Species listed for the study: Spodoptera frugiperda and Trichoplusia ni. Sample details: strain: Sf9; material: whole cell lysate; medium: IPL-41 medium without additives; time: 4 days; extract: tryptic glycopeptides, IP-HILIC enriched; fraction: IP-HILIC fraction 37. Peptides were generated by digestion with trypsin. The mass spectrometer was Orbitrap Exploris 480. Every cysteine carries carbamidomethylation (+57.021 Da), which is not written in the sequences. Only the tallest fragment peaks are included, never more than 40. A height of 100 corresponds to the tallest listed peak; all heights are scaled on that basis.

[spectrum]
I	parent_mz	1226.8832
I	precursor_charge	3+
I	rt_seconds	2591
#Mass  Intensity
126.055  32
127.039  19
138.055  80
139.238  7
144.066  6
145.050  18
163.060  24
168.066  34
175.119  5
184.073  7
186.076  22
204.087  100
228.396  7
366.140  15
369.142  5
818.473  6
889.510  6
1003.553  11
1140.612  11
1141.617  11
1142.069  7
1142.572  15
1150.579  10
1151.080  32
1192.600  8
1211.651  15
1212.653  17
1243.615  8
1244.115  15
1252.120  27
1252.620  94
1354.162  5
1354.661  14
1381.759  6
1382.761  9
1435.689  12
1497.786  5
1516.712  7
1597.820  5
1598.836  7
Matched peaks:
- 138.06: HexNAc fragment
- 144.07: HexNAc fragment
- 168.07: HexNAc-2H2O
- 175.12: y1
- 186.08: HexNAc-H2O
- 204.09: HexNAc
- 366.14: HexHexNAc
- 818.47: y8
- 889.51: y9
- 1003.55: y10
- 1140.61: y11
- 1141.62: y11 13C
- 1150.58: Y0++
- 1211.65: y12
- 1212.65: y12 13C
- 1252.12: Y1++
- 1381.76: y14
- 1382.76: y14 13C
- 1597.82: y16
- 1598.84: y16 13C
Plausible peptides:
1. STEN[Glycan:HexNAc2Hex6]GTLTDAVAHNAGSLTITAR | 90%
Elemental formula: C146H244N32O77 | Monoisotopic mass: 3677.6161 Da | Precursor error: +3.2 ppm | Explained intensity: 54% | Observed mass: 3677.628 Da | Order not fixed by the main ion series: S1-L7, T8-D9, A10-V11, G16-A22